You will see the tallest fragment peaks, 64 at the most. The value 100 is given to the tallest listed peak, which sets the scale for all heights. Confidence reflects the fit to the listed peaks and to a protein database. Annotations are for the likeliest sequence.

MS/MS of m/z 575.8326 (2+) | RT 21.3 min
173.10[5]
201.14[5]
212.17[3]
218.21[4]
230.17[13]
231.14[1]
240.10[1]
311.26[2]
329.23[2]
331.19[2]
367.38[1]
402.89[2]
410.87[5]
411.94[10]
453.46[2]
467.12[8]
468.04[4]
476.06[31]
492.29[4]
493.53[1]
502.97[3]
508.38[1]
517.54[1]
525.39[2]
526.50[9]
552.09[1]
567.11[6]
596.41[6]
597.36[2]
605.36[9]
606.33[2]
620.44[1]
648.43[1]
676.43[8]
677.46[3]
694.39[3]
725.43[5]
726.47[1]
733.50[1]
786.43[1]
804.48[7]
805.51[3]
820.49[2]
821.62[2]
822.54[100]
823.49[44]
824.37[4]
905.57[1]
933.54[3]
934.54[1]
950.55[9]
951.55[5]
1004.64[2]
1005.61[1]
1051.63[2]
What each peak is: 218.21: y2 +AK | 331.19: y3 +L | 525.39: y5 +GH | 596.41: y6 +A | 725.43: y7 +E | 822.54: y8 +P | 411.94: y8++ | 950.55: y9 +K | 476.06: y9++ | 526.50: y10++ +T | 329.23: b3 +VTK | 820.49: b8 | 804.48: y8-H2O | 311.26: b3-H2O | 173.10: a2 | 597.36: y6 13C | 726.47: y7 13C | 823.49: y8 13C | 951.55: y9 13C
Matches:
1. VTKPEAGHLAK | very strong, 99%
Elemental formula: C51H87N15O15
Intensity explained: 69%
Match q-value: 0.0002
Order not shown by the fragments: G7-H8, A10-K11

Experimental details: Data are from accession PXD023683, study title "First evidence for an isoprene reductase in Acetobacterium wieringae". Sample details: organism: enrichment culture (Acetobacterium wieringae and Comamonas sp.); material: cells; medium: H2/bicarbonate minimal medium; treatment: no isoprene; time: 10 days. Protein digestion was performed with trypsin. Acquired on Orbitrap Fusion Lumos with HCD. Fragments were measured at unit resolution, so match them within 0.5 m/z.